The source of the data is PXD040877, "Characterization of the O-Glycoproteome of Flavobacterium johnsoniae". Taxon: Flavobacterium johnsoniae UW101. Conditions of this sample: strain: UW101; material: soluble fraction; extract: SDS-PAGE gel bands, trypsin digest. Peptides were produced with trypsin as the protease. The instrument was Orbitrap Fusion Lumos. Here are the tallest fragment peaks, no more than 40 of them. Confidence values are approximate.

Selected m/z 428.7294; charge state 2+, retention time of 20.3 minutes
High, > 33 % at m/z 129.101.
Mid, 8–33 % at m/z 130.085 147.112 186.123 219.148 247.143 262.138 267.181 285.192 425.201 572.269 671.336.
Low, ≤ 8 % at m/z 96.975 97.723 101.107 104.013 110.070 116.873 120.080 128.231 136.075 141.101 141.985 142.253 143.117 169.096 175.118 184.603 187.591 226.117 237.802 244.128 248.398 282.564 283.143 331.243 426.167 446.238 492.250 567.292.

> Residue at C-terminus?
K = lysine.

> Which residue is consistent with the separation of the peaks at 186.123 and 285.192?
The residue matching the gap of 99.069 is valine (V), residue mass 99.068.

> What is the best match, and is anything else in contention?
GKVFYDK, probability 99%

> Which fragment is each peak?
147.112 → y1
262.138 → y2
425.201 → y3
572.269 → y4
671.336 → y5
186.123 → b2
285.192 → b3
129.101 → y1-H2O
130.085 → y1-NH3
244.128 → y2-H2O
169.096 → b2-NH3
267.181 → b3-H2O
219.148 → int(VF-CO)
247.143 → int(VF)
426.167 → int(FYD)
101.107 → imm K
120.080 → imm F
136.075 → imm Y

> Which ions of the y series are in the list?
y1, y2, y3, y4 and y5.

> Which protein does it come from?
histidine kinase (Fjoh_4842, A5FAC0), residues 654 to 660.